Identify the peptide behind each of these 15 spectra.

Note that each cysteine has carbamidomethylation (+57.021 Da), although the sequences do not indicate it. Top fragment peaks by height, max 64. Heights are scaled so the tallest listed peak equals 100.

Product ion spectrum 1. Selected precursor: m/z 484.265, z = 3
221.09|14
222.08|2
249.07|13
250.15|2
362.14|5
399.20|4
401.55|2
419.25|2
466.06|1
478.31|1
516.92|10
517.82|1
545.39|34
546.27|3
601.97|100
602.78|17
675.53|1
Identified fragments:
221.09 a2
249.07 b2
362.14 b3
401.55 y11+++
516.92 y9++
545.39 y10++
601.97 y11++
Top candidate: TFLGPPHGIQVER [90%]
Monoisotopic mass: 1449.7728 Da
Intensity explained: 83%
Backbone bonds with an ion: 3 of 12
Precursor neutral mass: 1449.773 Da
Residues whose order the peaks leave open: T1-F2, P5-R13

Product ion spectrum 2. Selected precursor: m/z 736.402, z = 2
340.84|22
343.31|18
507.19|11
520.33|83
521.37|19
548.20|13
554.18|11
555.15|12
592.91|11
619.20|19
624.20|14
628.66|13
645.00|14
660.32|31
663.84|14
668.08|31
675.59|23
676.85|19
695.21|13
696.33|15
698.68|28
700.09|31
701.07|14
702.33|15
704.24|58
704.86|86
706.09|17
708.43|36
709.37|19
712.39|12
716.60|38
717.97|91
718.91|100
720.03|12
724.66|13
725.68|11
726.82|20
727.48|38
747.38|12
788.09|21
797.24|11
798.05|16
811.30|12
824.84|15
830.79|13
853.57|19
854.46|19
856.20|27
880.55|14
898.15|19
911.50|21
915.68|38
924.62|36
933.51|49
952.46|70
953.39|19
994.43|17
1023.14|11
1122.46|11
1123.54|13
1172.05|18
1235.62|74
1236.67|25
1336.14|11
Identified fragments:
520.33 y4
521.37 y4 isotope
619.20 y5
668.08 y11++
727.48 parent-H2O++
853.57 b7
952.46 b8
953.39 b8 isotope
994.43 y8
1122.46 y9
1235.62 y10
1236.67 y10 isotope
Top candidate: HVIQDM[+15.9949]LVPLYK [99%]
Monoisotopic mass: 1470.7905 Da
Intensity explained: 26%
Backbone bonds with an ion: 6 of 11
Precursor neutral mass: 1470.789 Da
Residues whose order the peaks leave open: D5-L7, P9-K12

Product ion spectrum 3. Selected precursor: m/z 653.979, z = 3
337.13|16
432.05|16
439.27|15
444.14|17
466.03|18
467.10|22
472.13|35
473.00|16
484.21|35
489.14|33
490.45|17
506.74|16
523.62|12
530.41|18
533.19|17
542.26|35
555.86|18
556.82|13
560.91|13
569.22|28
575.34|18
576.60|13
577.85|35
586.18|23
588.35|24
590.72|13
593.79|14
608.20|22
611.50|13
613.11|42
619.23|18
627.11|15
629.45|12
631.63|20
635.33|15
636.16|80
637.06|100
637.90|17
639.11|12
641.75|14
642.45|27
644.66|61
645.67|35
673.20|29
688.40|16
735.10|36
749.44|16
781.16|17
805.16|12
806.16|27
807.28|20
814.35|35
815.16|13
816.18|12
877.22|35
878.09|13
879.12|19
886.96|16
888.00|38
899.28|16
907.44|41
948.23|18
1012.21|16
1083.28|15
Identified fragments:
439.27 y7++
506.74 b9++
542.26 b10++
575.34 y4
577.85 b11++
586.18 b5
613.11 b12++
644.66 y11++
673.20 b6
735.10 y5
806.16 y6
814.35 b15++
877.22 y7
878.09 y7 isotope
899.28 b8
907.44 b16++
948.23 y8
1012.21 b9
1083.28 b10
Top candidate: EAAQWSPELAAACEIWK [99%]
Monoisotopic mass: 1958.9196 Da
Intensity explained: 35%
Backbone bonds with an ion: 10 of 16
Precursor neutral mass: 1958.915 Da
Residues whose order the peaks leave open: E1-W5, P7-E8, E14-I15

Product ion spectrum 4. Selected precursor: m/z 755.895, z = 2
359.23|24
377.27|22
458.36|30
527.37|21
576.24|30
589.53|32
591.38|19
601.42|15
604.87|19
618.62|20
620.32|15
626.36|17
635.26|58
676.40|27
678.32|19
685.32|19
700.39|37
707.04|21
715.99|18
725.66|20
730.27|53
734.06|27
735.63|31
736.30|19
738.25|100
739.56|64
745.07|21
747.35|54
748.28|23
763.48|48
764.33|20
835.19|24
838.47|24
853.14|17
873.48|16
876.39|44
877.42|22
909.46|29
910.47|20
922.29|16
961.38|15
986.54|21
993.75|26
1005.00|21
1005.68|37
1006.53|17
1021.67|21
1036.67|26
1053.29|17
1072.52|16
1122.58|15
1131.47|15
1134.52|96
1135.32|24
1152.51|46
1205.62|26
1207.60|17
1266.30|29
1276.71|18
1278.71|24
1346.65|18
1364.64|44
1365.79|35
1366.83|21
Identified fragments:
359.23 y3
377.27 b4
458.36 y4
589.53 y5
635.26 b6
676.40 y6
730.27 b7-H2O
747.35 parent-H2O++
763.48 y7
764.33 y7 isotope
876.39 y8
877.42 y8 isotope
922.29 b9
1005.68 y9
1006.53 y9 isotope
1134.52 y10
1135.32 y10 isotope
1152.51 b11
1205.62 y11
1276.71 y12
1346.65 b13-H2O
1364.64 b13
1365.79 b13 isotope
Top candidate: SFAAEEISSMVLVK [99%]
Monoisotopic mass: 1509.7749 Da
Intensity explained: 45%
Backbone bonds with an ion: 11 of 13
Precursor neutral mass: 1509.775 Da
Residues whose order the peaks leave open: S1-F2, L12-V13

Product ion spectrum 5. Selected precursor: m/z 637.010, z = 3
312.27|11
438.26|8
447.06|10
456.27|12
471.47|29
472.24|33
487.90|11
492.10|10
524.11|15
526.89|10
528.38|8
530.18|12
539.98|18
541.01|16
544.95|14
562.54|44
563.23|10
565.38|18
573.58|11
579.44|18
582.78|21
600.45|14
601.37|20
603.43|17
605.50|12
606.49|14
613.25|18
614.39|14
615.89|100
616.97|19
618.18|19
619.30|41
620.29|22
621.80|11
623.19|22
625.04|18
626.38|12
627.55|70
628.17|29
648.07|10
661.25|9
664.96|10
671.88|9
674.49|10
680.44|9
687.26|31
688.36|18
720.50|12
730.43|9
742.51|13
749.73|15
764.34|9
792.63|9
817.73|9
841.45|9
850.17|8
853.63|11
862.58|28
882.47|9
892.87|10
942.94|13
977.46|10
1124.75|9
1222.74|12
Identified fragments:
438.26 b4
524.11 y9++
562.54 b10++
680.44 b12++
687.26 y6
688.36 y6 isotope
862.58 b8
1222.74 b11
Top candidate: APIRPDIVNFVHANM[+15.9949]AK [90%]
Monoisotopic mass: 1908.0040 Da
Intensity explained: 15%
Backbone bonds with an ion: 5 of 16
Precursor neutral mass: 1908.008 Da
Residues whose order the peaks leave open: A1-R4, P5-V8, N9-F10, A13-K17

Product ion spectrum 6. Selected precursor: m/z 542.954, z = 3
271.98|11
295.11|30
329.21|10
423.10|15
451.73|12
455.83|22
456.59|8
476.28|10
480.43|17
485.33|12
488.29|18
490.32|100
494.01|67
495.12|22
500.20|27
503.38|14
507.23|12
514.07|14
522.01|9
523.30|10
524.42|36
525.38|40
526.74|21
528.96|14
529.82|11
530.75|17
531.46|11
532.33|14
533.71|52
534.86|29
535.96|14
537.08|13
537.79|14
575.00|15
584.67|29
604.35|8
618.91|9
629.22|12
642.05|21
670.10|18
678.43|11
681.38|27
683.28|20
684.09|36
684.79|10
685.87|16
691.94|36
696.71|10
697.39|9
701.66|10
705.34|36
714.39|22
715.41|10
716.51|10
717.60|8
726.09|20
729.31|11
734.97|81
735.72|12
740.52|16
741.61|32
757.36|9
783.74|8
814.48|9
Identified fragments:
494.01 y13+++
691.94 y12++
705.34 b12++
740.52 y13++
Top candidate: FPTLVSHQEQLEAK [98%]
Monoisotopic mass: 1625.8413 Da
Intensity explained: 12%
Backbone bonds with an ion: 3 of 13
Precursor neutral mass: 1625.840 Da
Residues whose order the peaks leave open: T3-E12, A13-K14

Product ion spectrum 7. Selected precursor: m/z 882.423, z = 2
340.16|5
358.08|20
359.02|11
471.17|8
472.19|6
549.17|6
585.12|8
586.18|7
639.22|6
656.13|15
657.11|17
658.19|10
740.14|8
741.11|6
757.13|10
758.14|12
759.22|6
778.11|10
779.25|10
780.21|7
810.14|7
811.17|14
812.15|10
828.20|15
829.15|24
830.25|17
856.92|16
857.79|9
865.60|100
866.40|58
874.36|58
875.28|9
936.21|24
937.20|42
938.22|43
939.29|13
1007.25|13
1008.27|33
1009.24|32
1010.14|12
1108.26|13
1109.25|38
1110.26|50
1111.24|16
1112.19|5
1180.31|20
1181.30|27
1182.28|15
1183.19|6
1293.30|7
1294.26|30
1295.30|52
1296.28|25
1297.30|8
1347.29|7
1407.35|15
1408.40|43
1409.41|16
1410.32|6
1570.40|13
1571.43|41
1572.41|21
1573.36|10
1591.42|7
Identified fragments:
340.16 b3-H2O
358.08 b3
471.17 b4
585.12 b5
639.22 b6-NH3
656.13 b6
740.14 b7-NH3
757.13 b7
828.20 b8
874.36 parent-NH3++
936.21 y8
1007.25 y9
Top candidate: GHYLNATAGTTEEMLR [90%]
Monoisotopic mass: 1762.8308 Da
Intensity explained: 16%
Backbone bonds with an ion: 6 of 15
Precursor neutral mass: 1762.831 Da
Residues whose order the peaks leave open: G1-Y3, G9-R16

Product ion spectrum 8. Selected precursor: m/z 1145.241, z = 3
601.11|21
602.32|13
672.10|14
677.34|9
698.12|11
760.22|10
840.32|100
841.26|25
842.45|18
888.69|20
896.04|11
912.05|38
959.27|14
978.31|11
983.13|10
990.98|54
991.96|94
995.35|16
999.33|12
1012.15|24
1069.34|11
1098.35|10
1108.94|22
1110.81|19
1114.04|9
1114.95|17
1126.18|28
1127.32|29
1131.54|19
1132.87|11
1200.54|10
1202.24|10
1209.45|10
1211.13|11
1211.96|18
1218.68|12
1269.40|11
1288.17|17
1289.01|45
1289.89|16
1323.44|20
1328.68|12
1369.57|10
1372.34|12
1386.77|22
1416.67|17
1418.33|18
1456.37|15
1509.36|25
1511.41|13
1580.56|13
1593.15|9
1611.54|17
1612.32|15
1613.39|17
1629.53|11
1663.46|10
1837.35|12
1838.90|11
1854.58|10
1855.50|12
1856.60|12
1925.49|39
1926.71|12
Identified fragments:
601.11 y5
672.10 y6
698.12 b6
840.32 y8
841.26 y8 isotope
912.05 y20++
995.35 b9-NH3
1012.15 b23++ or b9
1069.34 b10
1110.81 y26++
1127.32 y11
1209.45 b28-H2O++
1211.96 y29++
1218.68 b28++
1269.40 y13
1289.01 b30-H2O++ or b30-NH3++
1323.44 y14-NH3
1611.54 b18
1854.58 b21
1855.50 b21 isotope
1925.49 b22
Top candidate: NIEDLITNVGSGGGGGAVTAAAPAAAAESAPAAPVEEK [90%]
Monoisotopic mass: 3432.7009 Da
Intensity explained: 41%
Backbone bonds with an ion: 13 of 37
Source protein: 60S acidic ribosomal protein P1 (KP509_01G125200, A0A8T2VKU8)
Precursor neutral mass: 3432.701 Da
Residues whose order the peaks leave open: N1-I6, T7-V9, S11-G12, G13-V18, T19-A21, P23-A25, S29-A30, P31-A32, P34-K38

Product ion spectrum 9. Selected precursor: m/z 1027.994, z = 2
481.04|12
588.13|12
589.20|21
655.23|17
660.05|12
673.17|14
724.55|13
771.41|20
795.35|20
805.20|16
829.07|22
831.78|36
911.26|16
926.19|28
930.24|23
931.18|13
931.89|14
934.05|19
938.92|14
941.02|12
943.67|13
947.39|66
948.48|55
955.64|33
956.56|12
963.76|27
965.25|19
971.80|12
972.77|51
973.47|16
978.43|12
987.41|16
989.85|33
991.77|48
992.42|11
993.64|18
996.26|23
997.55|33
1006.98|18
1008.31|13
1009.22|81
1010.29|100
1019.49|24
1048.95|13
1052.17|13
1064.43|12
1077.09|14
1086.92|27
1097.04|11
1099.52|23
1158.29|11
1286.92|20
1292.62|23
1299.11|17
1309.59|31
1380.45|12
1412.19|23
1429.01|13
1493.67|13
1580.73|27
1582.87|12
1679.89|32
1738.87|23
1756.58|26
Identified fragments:
655.23 y11++
724.55 y6
978.43 y17++
1064.43 y9-NH3
1292.62 y11-NH3
1309.59 y11
1380.45 y12
1493.67 y13
1580.73 y14
1679.89 y15
Top candidate: VFEVSLADLQNDEDHAPR [90%]
Monoisotopic mass: 2053.9705 Da
Intensity explained: 13%
Backbone bonds with an ion: 7 of 17
Precursor neutral mass: 2053.973 Da
Residues whose order the peaks leave open: F2-E3, D8-D12, E13-R18

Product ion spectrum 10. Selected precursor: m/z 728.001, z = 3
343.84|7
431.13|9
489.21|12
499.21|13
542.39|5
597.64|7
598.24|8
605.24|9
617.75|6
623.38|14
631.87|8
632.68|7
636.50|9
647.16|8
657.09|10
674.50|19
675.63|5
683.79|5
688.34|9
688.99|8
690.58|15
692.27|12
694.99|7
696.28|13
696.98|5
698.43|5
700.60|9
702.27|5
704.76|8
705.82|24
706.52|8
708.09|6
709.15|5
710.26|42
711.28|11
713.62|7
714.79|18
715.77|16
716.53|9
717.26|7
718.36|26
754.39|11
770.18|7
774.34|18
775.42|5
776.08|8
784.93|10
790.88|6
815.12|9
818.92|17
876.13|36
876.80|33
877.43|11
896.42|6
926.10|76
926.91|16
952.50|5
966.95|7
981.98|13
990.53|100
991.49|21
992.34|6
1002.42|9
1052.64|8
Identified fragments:
431.13 b4
489.21 y5
623.38 b11++
690.58 y13++
717.26 y7
754.39 y14++
774.34 y8
775.42 y8 isotope
790.88 b14++
818.92 y15++
876.13 b16++
876.80 y16++
926.10 y17++
990.53 y18++
1052.64 y10
Top candidate: AMEVDEKPTEDYGDIGGLDK [99%]
Monoisotopic mass: 2180.9783 Da
Intensity explained: 42%
Backbone bonds with an ion: 13 of 19
Source protein: AAA+ ATPase domain-containing protein (KP509_14G077800, A0A8T2TGL0)
Precursor neutral mass: 2180.981 Da
Residues whose order the peaks leave open: A1-M2, P8-E10, G17-K20

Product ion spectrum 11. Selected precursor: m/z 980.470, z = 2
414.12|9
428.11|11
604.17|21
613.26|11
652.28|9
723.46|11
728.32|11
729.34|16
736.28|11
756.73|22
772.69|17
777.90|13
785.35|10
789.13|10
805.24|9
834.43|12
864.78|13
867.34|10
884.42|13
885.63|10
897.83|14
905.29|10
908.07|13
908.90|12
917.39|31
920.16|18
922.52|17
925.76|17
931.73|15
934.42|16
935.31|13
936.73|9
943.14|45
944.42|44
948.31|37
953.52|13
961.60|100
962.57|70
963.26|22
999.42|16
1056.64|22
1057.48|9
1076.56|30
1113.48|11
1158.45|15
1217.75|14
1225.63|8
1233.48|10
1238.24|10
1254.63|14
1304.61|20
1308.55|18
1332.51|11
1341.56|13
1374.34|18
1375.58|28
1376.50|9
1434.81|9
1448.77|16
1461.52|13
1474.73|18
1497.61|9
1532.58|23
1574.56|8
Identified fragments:
428.11 y4
728.32 y7
785.35 b8-H2O
884.42 y9
961.60 b10
962.57 b10 isotope
999.42 y10
1056.64 y11
1057.48 y11 isotope
1076.56 b11
1304.61 y13
1375.58 y14
1376.50 y14 isotope
1461.52 b15
1474.73 y15
1532.58 b16
Top candidate: DAGEIVAM[+15.9949]TGDGVNDAPALK [99%]
Monoisotopic mass: 1958.9255 Da
Intensity explained: 35%
Backbone bonds with an ion: 9 of 19
Precursor neutral mass: 1958.925 Da
Residues whose order the peaks leave open: D1-I5, M8-T9, G12-V13, N14-D15, P17-K20

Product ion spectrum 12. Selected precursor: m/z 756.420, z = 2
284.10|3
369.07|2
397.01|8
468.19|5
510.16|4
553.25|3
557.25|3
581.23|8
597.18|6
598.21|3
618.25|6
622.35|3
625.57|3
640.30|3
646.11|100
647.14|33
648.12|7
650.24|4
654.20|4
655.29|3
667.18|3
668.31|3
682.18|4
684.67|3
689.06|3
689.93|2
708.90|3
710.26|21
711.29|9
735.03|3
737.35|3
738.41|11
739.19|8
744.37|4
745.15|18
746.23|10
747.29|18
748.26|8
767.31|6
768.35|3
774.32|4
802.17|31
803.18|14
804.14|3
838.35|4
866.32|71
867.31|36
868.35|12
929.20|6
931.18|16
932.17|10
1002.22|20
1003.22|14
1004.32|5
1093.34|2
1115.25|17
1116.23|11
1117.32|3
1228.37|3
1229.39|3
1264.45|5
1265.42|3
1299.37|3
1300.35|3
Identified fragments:
284.10 b3
369.07 a4
397.01 b4
510.16 b5
553.25 a6
581.23 b6
646.11 y6
647.14 y6 isotope
650.24 y13++
710.26 b7
711.29 b7 isotope
745.15 y7
746.23 y7 isotope
747.29 parent-H2O++
767.31 b8
768.35 b8 isotope
802.17 y8
803.18 y8 isotope
838.35 a9
866.32 b9
867.31 b9 isotope
931.18 y9
932.17 y9 isotope
1002.22 y10
1003.22 y10 isotope
1115.25 y11
1116.23 y11 isotope
1228.37 y12
1264.45 b13
1265.42 b13 isotope
Top candidate: VIAIIAEGVPEGDTK [99%]
Monoisotopic mass: 1510.8243 Da
Intensity explained: 77%
Backbone bonds with an ion: 9 of 14
Source protein: ATP citrate synthase (KP509_07G079400, A0A8T2UBI5)
Precursor neutral mass: 1510.825 Da
Residues whose order the peaks leave open: V1-I2, P10-D13, T14-K15

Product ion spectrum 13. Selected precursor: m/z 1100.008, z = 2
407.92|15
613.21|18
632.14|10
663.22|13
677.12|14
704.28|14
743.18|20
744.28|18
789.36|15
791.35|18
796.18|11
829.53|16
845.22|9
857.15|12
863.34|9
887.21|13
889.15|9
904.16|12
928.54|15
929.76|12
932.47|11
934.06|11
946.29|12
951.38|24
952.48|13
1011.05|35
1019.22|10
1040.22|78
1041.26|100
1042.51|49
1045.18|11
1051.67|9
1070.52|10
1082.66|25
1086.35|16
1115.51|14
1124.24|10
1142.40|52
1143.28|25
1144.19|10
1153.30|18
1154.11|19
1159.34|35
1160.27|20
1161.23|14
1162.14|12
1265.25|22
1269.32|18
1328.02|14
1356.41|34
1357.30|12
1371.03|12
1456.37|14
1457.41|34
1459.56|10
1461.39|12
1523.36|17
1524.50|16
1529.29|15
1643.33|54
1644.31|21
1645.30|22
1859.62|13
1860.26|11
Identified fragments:
743.18 b6
1040.22 y10
1042.51 y19++
1142.40 b10-NH3
1143.28 b10-NH3 isotope
1153.30 y11
1159.34 b10
1160.27 b10 isotope
1456.37 y14
Top candidate: DNLTLWTSDLPDEGGDEPPK [90%]
Monoisotopic mass: 2198.0015 Da
Intensity explained: 25%
Backbone bonds with an ion: 4 of 19
Source protein: 14-3-3 domain-containing protein (KP509_15G075500, A0A8T2T4V9)
Precursor neutral mass: 2198.001 Da
Residues whose order the peaks leave open: N2-W6, T7-D9, P11-K20

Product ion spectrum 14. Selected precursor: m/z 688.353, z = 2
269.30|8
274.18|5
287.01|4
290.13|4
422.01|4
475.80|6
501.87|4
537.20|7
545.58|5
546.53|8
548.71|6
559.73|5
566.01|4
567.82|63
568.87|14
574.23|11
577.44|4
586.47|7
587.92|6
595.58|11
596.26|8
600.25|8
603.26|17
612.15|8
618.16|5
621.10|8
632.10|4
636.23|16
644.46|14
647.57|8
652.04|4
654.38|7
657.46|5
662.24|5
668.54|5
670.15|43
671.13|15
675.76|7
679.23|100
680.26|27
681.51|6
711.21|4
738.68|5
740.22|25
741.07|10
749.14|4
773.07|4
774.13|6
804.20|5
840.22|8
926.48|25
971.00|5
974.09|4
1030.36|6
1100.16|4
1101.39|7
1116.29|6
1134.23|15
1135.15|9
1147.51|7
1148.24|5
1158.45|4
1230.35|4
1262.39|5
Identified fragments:
287.01 b3
537.20 b5
603.26 y7
618.16 b6-H2O
636.23 b6
679.23 parent-H2O++
740.22 y8
741.07 y8 isotope
926.48 y10
1101.39 b11
1158.45 b12
Top candidate: ANTYSVHGSALGAK [99%]
Monoisotopic mass: 1374.6892 Da
Intensity explained: 32%
Backbone bonds with an ion: 7 of 13
Source protein: transketolase (KP509_07G039000, A0A8T2UDM8)
Precursor neutral mass: 1374.691 Da
Residues whose order the peaks leave open: A1-T3, G8-L11, A13-K14

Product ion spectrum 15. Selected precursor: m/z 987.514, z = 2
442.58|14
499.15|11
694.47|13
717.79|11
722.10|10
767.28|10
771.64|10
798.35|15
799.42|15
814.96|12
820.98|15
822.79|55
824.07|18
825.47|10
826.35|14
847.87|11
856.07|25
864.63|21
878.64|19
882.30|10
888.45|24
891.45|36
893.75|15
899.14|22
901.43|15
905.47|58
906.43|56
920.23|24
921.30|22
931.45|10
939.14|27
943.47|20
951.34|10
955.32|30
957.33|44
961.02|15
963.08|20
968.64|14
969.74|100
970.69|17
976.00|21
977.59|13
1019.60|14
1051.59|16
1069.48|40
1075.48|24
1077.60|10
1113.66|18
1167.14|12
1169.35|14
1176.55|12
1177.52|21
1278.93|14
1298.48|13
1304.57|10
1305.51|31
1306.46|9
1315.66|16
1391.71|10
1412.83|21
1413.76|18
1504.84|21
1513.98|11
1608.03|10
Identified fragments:
798.35 b8
882.30 b9-NH3
888.45 y8-NH3
905.47 y8
1051.59 b11-H2O
1069.48 b11
1075.48 y10
1176.55 y11
1305.51 y12
1306.46 y12 isotope
1412.83 b14
1413.76 b14 isotope
1504.84 y14
Top candidate: VAEAVAQETGLPFVTAENK [90%]
Monoisotopic mass: 1973.0106 Da
Intensity explained: 23%
Backbone bonds with an ion: 6 of 18
Source protein: fumarate hydratase (KP509_28G057900, A0A8T2REF4)
Precursor neutral mass: 1973.013 Da
Residues whose order the peaks leave open: V1-V5, A6-Q7, G10-L11, P12-V14, T15-K19

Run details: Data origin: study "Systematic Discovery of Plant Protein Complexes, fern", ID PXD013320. Species of origin: Ceratopteris richardii. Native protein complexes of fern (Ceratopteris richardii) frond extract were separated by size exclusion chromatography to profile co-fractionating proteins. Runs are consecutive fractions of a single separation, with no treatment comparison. enzyme=trypsin. Source instrument: Orbitrap Fusion. Expect fragment mass errors of up to 0.5 m/z.